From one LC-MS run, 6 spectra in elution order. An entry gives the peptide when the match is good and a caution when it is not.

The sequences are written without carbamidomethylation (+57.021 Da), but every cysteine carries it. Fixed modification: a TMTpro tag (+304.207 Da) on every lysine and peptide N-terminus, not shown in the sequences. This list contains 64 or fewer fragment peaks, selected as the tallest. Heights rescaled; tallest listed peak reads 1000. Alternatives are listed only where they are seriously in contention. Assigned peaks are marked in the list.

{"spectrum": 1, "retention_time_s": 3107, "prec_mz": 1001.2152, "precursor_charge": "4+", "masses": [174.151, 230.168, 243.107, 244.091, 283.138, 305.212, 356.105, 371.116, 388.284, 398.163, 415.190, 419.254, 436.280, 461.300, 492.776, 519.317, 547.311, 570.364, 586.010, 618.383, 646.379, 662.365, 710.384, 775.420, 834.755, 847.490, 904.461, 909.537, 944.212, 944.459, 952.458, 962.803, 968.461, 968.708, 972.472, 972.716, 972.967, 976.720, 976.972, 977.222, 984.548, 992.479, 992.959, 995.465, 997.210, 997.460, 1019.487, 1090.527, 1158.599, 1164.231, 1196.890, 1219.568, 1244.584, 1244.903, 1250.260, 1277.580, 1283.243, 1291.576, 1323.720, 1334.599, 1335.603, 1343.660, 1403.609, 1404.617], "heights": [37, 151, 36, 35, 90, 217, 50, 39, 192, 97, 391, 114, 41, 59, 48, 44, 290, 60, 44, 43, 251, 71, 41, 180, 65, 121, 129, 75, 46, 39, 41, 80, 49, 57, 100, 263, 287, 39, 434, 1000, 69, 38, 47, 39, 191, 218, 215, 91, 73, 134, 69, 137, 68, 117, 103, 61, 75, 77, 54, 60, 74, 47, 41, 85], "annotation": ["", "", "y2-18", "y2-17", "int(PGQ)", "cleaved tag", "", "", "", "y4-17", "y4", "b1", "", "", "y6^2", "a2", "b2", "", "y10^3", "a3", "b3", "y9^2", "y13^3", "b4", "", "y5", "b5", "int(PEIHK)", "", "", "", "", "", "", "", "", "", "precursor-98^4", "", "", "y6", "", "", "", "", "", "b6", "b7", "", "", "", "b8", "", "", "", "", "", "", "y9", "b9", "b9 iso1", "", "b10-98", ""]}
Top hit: NQVEEDAEDS[+79.9663]GEADDEEKPEIHKPGQN
Reliability: 0.99
Calculated mass: 4000.8633 Da | Cleavages seen: 15 of 26 | Cleavage: one end was not made by the enzyme

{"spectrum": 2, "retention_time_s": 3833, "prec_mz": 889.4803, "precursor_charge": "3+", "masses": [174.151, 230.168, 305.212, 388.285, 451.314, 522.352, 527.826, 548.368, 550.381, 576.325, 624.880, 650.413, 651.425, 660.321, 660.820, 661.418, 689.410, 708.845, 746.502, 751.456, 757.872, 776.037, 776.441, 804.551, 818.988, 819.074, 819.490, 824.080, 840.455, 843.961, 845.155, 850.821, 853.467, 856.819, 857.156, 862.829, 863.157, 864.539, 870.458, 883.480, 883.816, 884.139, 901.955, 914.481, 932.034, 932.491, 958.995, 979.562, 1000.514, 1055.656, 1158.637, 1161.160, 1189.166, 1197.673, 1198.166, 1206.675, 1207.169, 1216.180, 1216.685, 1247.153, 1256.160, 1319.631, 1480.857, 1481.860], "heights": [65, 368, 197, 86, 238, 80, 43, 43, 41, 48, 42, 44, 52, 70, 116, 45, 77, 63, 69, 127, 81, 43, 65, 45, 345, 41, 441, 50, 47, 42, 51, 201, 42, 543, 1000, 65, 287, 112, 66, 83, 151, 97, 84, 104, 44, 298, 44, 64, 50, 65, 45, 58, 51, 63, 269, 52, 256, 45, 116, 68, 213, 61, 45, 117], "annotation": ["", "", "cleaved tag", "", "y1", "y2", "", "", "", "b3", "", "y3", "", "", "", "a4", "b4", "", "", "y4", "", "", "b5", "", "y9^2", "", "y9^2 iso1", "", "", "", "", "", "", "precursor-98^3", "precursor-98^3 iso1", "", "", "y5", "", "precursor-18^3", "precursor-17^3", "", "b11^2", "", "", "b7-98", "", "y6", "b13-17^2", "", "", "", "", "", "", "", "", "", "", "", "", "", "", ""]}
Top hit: PSSISSS[+79.9663]PQKDLTQAK
Reliability: 0.70
Also possible: PSSISS[+79.9663]SPQKDLTQAK 0.25
The fragments leave the site open.

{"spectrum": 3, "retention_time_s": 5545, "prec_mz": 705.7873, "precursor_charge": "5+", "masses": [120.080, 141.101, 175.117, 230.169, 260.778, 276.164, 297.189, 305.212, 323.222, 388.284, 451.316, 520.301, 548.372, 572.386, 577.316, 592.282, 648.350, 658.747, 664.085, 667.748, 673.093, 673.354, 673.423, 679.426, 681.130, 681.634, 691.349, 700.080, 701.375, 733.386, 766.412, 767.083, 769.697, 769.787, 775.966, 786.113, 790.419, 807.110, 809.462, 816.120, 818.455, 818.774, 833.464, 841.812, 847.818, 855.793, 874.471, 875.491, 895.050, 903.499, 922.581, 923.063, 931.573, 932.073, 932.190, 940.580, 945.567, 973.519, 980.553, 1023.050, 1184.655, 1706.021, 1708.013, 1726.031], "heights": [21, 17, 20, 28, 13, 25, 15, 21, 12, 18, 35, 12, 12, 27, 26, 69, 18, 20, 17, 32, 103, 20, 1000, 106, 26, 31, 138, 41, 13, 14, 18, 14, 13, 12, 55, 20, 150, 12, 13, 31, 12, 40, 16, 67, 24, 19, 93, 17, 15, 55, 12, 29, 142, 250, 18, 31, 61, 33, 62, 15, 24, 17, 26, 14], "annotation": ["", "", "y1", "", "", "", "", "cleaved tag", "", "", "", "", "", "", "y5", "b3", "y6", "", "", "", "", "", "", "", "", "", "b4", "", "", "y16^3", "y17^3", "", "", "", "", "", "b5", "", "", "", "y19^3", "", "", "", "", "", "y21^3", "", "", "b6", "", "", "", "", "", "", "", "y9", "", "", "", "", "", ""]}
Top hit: DGDVVLPAGVVVKQERLS[+79.9663]PEVAPPAHR isolated at M+1
Reliability: 0.90
Calculated mass: 3522.9209 Da | Cleavages seen: 11 of 26

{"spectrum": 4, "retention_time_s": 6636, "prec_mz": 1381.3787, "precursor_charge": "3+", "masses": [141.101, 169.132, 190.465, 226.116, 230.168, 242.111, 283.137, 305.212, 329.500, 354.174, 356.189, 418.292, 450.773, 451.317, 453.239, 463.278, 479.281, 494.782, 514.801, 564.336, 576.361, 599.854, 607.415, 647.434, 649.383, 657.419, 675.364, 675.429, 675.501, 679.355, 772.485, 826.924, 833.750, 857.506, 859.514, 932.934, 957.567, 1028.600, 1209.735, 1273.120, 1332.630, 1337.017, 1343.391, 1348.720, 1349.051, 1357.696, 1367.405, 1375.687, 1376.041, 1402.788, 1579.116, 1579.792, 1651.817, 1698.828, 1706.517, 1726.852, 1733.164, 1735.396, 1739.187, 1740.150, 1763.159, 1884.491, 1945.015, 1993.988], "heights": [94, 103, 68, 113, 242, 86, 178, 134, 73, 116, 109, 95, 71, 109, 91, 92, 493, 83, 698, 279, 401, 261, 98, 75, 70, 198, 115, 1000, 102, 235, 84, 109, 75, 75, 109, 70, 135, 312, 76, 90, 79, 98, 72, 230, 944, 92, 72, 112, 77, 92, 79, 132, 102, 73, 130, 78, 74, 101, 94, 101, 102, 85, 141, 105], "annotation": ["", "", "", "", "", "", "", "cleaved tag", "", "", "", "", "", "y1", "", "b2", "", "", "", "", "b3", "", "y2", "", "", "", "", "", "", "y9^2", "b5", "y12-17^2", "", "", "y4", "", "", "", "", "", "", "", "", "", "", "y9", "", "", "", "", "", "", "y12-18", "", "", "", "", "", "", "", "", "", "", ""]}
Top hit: SALPVS[+79.9663]PSISSAPVPVEIENLPQSPGTDQHDRK isolated at M+1
Reliability: 0.50

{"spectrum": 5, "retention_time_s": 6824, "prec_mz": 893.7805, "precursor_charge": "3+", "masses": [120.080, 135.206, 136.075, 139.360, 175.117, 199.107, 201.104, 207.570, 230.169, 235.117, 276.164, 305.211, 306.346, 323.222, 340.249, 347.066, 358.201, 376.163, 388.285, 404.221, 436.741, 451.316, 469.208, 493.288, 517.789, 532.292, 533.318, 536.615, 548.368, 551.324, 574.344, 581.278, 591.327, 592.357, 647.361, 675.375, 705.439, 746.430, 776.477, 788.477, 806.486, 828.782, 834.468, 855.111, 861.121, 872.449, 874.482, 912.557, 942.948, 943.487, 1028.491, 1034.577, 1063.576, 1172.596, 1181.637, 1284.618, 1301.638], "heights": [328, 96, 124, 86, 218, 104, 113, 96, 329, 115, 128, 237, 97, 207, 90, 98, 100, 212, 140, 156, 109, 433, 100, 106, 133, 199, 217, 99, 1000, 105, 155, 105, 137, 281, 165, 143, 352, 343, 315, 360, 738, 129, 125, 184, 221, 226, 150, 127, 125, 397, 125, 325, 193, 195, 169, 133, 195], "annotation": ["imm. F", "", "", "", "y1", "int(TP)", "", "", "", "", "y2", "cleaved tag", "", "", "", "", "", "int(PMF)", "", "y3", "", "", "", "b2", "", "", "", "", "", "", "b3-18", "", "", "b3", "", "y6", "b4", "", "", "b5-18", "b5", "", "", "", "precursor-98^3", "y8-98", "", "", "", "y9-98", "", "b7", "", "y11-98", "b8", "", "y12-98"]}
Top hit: STVLTPMFVETQAS[+79.9663]QGTLQTR
Reliability: 0.95
Calculated mass: 2678.3311 Da | Cleavages seen: 10 of 20

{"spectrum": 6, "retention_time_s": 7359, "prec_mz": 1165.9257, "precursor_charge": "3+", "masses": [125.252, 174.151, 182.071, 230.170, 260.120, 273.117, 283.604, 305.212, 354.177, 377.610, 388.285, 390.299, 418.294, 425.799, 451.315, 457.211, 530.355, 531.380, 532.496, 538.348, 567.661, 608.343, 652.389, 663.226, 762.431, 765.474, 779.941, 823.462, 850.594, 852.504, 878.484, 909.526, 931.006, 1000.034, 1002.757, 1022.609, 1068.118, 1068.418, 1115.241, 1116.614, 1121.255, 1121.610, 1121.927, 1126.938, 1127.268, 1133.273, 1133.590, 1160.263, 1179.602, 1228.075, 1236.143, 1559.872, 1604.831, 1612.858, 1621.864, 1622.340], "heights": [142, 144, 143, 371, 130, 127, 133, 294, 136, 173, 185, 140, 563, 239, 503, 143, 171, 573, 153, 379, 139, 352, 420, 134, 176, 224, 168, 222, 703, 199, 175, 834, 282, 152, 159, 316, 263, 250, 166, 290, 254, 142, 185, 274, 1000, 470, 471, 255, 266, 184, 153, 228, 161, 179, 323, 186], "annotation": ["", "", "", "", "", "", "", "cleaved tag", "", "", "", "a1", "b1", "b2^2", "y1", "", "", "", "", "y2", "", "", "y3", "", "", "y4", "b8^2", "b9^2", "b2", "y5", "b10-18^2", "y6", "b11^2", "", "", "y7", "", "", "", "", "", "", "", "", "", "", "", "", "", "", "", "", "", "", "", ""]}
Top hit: LKPFFEGMSQSSS[+79.9663]QTEIGSLNSK isolated at M+1
Reliability: 0.30
Also possible: LKPFFEGMSQSS[+79.9663]SQTEIGSLNSK isolated at M+1 0.25; LKPFFEGMSQSSSQT[+79.9663]EIGSLNSK isolated at M+1 0.25; LKPFFEGMSQSS[+79.9663]SQ[+0.9840]TEIGSLNSK 0.05

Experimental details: The study's record names Homo sapiens and Bos taurus. Sample details: strain: Expi293; material: cell line tryptic peptides; treatment: pooled quench conditions; extract: phosphopeptide enriched (Zr IMAC); pooled channels: Tris, hydroxylamine, methylamine quench. The peptides result from digestion with trypsin. The instrument was Orbitrap Ascend, and the fragmentation method was HCD.